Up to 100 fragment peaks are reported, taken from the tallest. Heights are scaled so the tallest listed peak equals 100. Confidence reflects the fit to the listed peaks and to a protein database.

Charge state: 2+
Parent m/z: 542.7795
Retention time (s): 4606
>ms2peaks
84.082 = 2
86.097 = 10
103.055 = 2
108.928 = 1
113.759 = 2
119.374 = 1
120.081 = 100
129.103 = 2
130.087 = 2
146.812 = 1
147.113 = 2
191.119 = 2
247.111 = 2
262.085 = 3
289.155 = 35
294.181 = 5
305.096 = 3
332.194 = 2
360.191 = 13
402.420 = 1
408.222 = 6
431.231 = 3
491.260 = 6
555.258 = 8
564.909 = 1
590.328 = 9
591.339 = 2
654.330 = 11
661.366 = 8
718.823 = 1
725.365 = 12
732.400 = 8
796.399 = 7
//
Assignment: [Formyl]-IFAAVM[Oxidation]NFK
Certainty: 0.90
PTMs: formylation on the N-terminus and oxidation on M6
Molecular formula: C51H77N11O13S
Precursor mass error: +2.0 ppm
Intensity explained: 93%
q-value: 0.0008
From protein: Elongation factor 2 (SMACR_00852, A0A8S9A7J5)
Protein positions: 285-293
Species: Sordaria macrospora
Precursor neutral mass: 1083.544 Da
Stretches of unproven order: I1-F2
Assignments: 147.113 = y1 | 294.181 = y2 | 408.222 = y3 | 555.258 = y4 | 654.330 = y5 | 725.365 = y6 | 796.399 = y7 | 289.155 = b2 | 360.191 = b3 | 431.231 = b4 | 129.103 = y1-H2O | 130.087 = y1-NH3 | 491.260 = y4-CH4SO | 590.328 = y5-CH4SO | 661.366 = y6-CH4SO | 732.400 = y7-CH4SO | 332.194 = a3 | 247.111 = VM[Oxidation] internal | 262.085 = M[Oxidation]N internal | 84.082 = imm K-NH3 | 86.097 = imm L/I | 120.081 = imm F

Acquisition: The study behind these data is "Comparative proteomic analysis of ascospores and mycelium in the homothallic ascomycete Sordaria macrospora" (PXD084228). Source organism: Sordaria macrospora. Sample conditions: genotype: wild type; medium: SWG medium. Enzyme used for proteolysis: trypsin. Instrument and fragmentation method: Q Exactive HF, HCD.